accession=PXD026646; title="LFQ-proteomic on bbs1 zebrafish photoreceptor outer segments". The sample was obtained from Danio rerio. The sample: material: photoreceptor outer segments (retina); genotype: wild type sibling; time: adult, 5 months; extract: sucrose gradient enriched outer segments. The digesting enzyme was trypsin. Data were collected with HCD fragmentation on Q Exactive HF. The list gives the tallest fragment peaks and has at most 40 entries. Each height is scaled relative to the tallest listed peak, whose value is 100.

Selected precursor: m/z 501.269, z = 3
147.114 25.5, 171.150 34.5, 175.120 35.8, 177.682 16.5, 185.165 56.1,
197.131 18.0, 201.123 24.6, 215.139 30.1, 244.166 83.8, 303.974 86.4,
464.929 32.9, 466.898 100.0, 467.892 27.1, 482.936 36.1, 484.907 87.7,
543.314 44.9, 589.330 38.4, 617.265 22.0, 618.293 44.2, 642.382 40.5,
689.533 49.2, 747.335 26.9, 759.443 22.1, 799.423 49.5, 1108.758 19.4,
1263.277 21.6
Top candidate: KVESVVLEMQDPK - secure
Modified residues: none
Chemical formula: C65H112N16O22S
Calculated mass: 1500.7858 Da
Protein match: Regulator of G-protein signaling 9 (rgs9b, A0A8M9PWJ6)
Location: 22-34
Precursor neutral mass: 1500.785 Da
Peak labels:
147.11,y1
244.17,y2
543.31,b5
618.29,y5
642.38,b6
747.34,y6